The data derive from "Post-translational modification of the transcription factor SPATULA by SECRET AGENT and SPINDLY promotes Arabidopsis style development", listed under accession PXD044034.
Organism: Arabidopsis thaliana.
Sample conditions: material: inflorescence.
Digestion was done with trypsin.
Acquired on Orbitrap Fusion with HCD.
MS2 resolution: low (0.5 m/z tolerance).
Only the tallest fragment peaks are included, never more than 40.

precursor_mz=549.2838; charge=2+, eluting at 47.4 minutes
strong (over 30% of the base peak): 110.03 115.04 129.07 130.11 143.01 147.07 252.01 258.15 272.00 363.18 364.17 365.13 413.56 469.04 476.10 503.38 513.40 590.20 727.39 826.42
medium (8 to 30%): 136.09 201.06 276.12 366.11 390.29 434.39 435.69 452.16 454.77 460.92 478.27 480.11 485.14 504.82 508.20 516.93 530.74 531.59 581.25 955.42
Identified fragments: imm H 110.03 | a2 115.04 | y1-H2O 129.07 | b2 143.01 | y1 147.07 | b3 272.00 | y2 276.12 | y3 363.18 | y6++ 364.17 | y7++ 413.56 | y4 476.10 | y8++ 478.27 | a5 480.11 | y9-H2O++ 504.82 | b5 508.20 | y5 590.20 | y6 727.39 | y7 826.42 | y8 955.42
Peptide: AAEVHNLSEK
Confidence: confident
Formula: C46H76N14O17 | Share of listed intensity explained: 61% | Backbone bonds with an ion: 8 of 9 | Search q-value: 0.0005 | Precursor neutral mass: 1096.553 Da | Residues the ladder does not order: none